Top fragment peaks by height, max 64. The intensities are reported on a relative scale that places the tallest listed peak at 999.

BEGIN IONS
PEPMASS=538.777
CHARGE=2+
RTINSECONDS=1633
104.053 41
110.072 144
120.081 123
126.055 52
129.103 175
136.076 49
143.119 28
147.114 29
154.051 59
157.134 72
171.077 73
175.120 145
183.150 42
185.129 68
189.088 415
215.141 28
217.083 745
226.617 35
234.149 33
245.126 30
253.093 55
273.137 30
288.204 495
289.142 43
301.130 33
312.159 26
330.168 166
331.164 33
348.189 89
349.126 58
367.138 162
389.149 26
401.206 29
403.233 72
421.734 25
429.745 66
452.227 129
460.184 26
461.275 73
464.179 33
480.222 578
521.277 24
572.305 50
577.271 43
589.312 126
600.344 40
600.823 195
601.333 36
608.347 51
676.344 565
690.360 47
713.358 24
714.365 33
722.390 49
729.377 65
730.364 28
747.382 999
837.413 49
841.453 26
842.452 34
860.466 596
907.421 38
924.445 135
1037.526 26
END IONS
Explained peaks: 175.120 y1; 288.204 y2; 403.233 y3; 589.312 y4; 676.344 y5; 747.382 y6; 860.466 y7; 217.083 b2; 330.168 b3; 401.206 b4; 729.377 y6-18; 842.452 y7-18; 421.734 y7-18^2+; 312.159 b3-18; 189.088 a2; 157.134 IA-28 internal; 185.129 IA internal; 389.149 SWD internal; 460.184 ASWD internal
Candidate sequences:
- SEIASWDIR (prob. 99%)
Mods: none | Chemical formula: C47H73N13O16 | Monoisotopic mass: 1075.5298 Da | Explained intensity: 59% | Bonds covered: 7 of 8 | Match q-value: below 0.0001 | Protein: protein-glutamate O-methyltransferase (cheR-2, Q72AC1) | Position in protein: 148-156 | Protein's organism: Nitratidesulfovibrio vulgaris
Looks chimeric with: HDNIPLSDNFLNSK/3 at m/z 538.61, with 147.114 y1; 253.093 b2; 348.189 y3; 367.138 b3; 461.275 y4; 480.222 b4; 577.271 b5; 608.347 y5; 690.360 b6; 722.390 y6; 837.413 y7; 924.445 y8; 1037.526 y9

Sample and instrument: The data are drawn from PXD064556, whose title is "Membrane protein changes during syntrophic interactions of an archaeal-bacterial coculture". Species in the dataset: Nitratidesulfovibrio vulgaris str. Hildenborough and Methanococcus maripaludis S2. Sample details: material: whole cells; medium: CCMA medium, anaerobic, 37 °C; time: stationary phase. Proteolysis was carried out with trypsin. Run on Orbitrap Exploris 480, fragmented with HCD.